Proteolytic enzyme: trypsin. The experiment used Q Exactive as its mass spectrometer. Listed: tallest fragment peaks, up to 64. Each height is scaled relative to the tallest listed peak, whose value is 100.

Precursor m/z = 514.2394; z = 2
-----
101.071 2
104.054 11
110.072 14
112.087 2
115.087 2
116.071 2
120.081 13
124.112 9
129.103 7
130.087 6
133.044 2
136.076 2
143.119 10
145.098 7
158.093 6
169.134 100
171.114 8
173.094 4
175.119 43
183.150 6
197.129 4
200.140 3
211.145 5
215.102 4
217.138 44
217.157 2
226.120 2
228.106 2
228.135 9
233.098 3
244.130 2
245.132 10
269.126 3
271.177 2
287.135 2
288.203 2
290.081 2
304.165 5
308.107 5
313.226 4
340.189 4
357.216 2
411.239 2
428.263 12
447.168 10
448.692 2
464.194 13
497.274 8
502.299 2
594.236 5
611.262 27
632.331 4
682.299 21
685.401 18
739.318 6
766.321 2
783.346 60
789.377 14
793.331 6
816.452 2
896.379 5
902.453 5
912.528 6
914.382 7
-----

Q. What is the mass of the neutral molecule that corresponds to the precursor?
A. 1026.464 Da, obtained as 2 × (m/z − 1.00728).

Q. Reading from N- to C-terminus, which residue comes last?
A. R, that is, arginine.

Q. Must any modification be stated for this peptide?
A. The answer is yes: carbamidomethylation on C6.

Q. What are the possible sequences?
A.
1) LMTAFC[Carbamidomethyl]ER [secure]

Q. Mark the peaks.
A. 104.054 = Imm-M, 112.087 = Imm-R-NH3, 120.081 = Imm-F, 133.044 = Imm-C(cam), 145.098 = TA-CO internal, 158.093 = y1-NH3, 173.094 = TA internal, 175.119 = y1, 217.138 = a2, 233.098 = MT internal, 245.132 = b2, 287.135 = y2-NH3, 290.081 = C[Carbamidomethyl]E internal, 304.165 = y2, 308.107 = FC[Carbamidomethyl] internal, 447.168 = y3-NH3, 448.692 = y7-H2O²⁺, 464.194 = y3, 594.236 = y4-NH3, 611.262 = y4, 682.299 = y5, 766.321 = y6-NH3, 783.346 = y6, 896.379 = y7-H2O, 914.382 = y7

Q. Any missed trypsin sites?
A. The peptide contains none.

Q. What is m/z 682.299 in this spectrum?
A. The peak at m/z 682.299 is assigned to y5, which represents the last 5 residues (AFCER), charge 1+.

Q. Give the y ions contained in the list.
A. y1, y2, y3, y4, y5, y6 and y7.

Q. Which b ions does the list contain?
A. b2.